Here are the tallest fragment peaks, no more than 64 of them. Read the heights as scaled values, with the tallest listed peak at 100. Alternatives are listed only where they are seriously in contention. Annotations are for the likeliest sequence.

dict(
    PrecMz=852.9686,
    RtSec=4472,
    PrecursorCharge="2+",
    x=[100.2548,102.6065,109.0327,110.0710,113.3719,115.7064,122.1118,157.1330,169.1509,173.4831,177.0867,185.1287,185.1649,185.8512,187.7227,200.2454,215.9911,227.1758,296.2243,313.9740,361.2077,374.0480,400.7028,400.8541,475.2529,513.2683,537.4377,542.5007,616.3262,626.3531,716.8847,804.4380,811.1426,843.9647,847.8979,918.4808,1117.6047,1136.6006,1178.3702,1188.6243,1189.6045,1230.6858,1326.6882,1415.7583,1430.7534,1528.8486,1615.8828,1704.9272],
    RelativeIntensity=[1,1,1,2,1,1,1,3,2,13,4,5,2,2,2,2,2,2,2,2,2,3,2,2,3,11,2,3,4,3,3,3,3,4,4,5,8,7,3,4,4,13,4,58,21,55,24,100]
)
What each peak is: 110.0710 (imm(H)), 157.1330 (a_2), 177.0867 (y_2), 185.1287 (b_2), 227.1758 (LL internal), 361.2077 (y_4), 475.2529 (y_5), 626.3531 (b_7), 843.9647 (precursor-H2O^2), 1117.6047 (b_12), 1136.6006 (y_12), 1230.6858 (b_13), 1415.7583 (b_15), 1528.8486 (b_16), 1615.8828 (b_17), 1704.9272 (precursor)
Putative IDs: {"ALLEAAGPSHVAINAISA": "99%"}
Formula: C75H125N21O24
Monoisotopic mass: 1703.9206 Da
Error: +1.2 ppm
Share of listed intensity explained: 72%
Backbone bonds with an ion: 9 of 17
Protein: A-kinase anchor protein 10, mitochondrial (AKAP10, O43572)
Position in protein: 61-78

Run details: Organism: Homo sapiens. Note that the peptides were measured with no protease digestion. For these measurements the instrument was Orbitrap Fusion.